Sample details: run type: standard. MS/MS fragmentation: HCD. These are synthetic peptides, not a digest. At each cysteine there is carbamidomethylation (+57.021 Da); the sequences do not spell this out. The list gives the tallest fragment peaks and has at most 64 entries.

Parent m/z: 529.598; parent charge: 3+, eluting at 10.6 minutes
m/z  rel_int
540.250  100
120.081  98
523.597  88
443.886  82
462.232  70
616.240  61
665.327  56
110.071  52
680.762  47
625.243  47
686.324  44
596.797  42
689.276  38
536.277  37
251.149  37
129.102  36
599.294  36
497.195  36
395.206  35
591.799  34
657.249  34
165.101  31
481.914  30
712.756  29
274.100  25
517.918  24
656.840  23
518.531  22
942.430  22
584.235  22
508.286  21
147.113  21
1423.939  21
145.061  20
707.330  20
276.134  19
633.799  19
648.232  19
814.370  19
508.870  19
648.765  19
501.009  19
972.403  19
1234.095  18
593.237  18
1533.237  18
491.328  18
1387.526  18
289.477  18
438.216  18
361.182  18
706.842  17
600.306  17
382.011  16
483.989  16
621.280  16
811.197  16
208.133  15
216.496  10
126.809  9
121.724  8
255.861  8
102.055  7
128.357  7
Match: SGLHIHQQSHTGER, probability 0.99
Molecular formula: C65H103N25O22 | Backbone bonds with an ion: 11 of 13 | Measured neutral mass: 1585.772 Da | Stretches of unproven order: S1-G2, G12-E13
Assignments:
361.182	y3
462.232	y4
599.294	y5
686.324	y6
814.370	y7
942.430	y8
540.250	y9(2+)
596.797	y10(2+)
665.327	y11(2+)
443.886	y11(3+)
145.061	b2
395.206	b4
508.286	b5
706.842	b13(2+)
633.799	b12-17(2+)
523.597	p-18(3+)
102.055	Imm-E
110.071	Imm-H